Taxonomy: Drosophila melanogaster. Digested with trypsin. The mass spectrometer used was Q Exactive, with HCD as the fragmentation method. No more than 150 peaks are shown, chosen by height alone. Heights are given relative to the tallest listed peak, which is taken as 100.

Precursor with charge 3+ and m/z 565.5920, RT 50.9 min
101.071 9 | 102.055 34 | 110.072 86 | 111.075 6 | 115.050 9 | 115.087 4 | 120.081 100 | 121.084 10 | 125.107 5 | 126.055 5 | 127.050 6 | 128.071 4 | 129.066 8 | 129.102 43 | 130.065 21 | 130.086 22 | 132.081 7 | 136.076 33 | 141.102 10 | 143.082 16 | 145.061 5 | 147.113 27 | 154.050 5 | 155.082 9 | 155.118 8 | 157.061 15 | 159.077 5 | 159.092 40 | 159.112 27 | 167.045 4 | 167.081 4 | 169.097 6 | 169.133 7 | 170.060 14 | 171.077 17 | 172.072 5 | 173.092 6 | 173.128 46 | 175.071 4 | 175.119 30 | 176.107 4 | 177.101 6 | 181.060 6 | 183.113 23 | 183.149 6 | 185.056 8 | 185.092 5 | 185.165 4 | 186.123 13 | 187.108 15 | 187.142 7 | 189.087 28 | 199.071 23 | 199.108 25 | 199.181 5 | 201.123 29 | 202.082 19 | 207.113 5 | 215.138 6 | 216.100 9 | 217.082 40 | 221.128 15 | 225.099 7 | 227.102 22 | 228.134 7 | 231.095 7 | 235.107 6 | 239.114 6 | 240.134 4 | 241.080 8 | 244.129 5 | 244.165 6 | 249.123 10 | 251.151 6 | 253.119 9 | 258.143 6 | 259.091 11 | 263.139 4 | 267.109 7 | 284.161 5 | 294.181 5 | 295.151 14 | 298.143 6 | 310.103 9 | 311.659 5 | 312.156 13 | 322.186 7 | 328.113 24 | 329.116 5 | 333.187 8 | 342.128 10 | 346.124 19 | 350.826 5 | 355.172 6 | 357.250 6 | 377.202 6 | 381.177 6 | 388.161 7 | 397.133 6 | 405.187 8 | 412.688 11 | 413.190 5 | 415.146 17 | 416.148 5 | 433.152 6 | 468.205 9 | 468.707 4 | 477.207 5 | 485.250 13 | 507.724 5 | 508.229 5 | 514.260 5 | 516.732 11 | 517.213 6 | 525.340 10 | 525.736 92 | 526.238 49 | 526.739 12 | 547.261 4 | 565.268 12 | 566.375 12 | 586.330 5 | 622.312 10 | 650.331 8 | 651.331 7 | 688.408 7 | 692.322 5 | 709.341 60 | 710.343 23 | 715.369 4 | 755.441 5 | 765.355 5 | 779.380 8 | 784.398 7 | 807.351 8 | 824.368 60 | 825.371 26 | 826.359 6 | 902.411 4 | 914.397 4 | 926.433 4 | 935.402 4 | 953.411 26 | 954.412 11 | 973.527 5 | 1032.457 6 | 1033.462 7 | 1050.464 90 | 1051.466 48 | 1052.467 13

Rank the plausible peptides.
LSEESVPEN(deam)SHYFR (0.99)

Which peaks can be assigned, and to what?
ion	m/z
imm. E	102.055
imm. H	110.072
imm. H isotope	111.075
imm. F	120.081
imm. F isotope	121.084
imm. Y	136.076
int. SV-CO	159.112
int. SV-H2O	169.097
a2+	173.128
y1+	175.119
b2-H2O+	183.113
int. SV	187.108
int. SE-CO	189.087
int. SE-H2O	199.071
int. PE-CO	199.108
b2+	201.123
int. SE	217.082
int. SH	225.099
int. PE	227.102
int. EE-CO	231.095
int. EE-H2O	241.080
int. EE	259.091
int. SVP	284.161
y4++	311.659
b3-H2O+	312.156
y2+	322.186
int. SEE-H2O	328.113
int. SEE-H2O isotope	329.116
int. PEN(deam)	342.128
int. SEE	346.124
y5++	355.172
int. SHY	388.161
y6++	412.688
y6++ isotope	413.190
y7-H2O++	468.205
y7-H2O++ isotope	468.707
y7++	477.207
y3+	485.250
y8-H2O++	516.732
y8++	525.736
y8++ isotope	526.238
y8++ 2nd isotope	526.739
y4+	622.312
y5+	709.341
y5+ isotope	710.343
y6+	824.368
y6+ isotope	825.371
y7-H2O+	935.402
y7+	953.411
y7+ isotope	954.412
y8-H2O+	1032.457
y8-H2O+ isotope	1033.462
y8+	1050.464
y8+ isotope	1051.466
y8+ 2nd isotope	1052.467